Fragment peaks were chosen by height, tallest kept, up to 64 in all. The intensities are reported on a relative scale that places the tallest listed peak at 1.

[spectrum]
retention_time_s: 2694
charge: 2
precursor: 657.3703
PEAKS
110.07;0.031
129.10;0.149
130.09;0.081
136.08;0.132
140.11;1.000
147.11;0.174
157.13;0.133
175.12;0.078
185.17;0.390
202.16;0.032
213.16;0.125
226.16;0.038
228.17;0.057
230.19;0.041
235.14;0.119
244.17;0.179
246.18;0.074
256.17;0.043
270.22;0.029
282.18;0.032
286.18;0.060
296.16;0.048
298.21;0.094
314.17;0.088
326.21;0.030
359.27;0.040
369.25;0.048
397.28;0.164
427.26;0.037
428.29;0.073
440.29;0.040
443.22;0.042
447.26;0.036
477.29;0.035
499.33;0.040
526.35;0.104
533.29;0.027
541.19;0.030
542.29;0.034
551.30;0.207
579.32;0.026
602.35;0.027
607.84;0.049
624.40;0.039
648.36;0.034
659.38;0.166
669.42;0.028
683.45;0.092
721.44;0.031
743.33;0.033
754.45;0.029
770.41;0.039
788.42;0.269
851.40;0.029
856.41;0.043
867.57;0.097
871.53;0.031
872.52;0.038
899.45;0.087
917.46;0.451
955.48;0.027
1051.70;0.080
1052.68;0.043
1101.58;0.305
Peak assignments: 147.11 is y1 +K, 246.18 is y2 +V, 359.27 is y3 +L, 602.35 is y5 +NE, 659.38 is y6 +G, 788.42 is y7 +E, 917.46 is y8 +E, 1101.58 is y9 +K[Propionyl], 551.30 is y9^2, 607.84 is y10^2 +L, 213.16 is b2 +VL, 397.28 is b3 +K[Propionyl], 955.48 is b8, 129.10 is y1-H2O, 130.09 is y1-NH3, 228.17 is y2-H2O, 770.41 is y7-H2O, 899.45 is y8-H2O, 542.29 is y9-H2O^2, 185.17 is a2, 648.36 is p-H2O^2, 270.22 is int(LK[Propionyl]-CO), 286.18 is int(K[Propionyl]E-CO), 296.16 is int(K[Propionyl]E-H2O), 298.21 is int(LK[Propionyl]), 314.17 is int(K[Propionyl]E), 427.26 is int(LK[Propionyl]E), 443.22 is int(K[Propionyl]EE)
Putative peptide: VLK[Propionyl]EEGNELVK (prob. 90%)
PTMs: propionylation on K3; Chemical formula: C58H100N14O20; Calculated mass: 1312.7238 Da; Precursor error: +1.7 ppm; Bonds covered: 9 of 10; Measured neutral mass: 1312.726 Da

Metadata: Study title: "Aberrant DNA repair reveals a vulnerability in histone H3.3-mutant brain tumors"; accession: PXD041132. Sample from Homo sapiens. Recorded for this sample: strain: U2OS; material: cells (histone gel bands from total extract). Protein cleavage by trypsin. Instrument used: Q Exactive HF. Fragmentation used: HCD.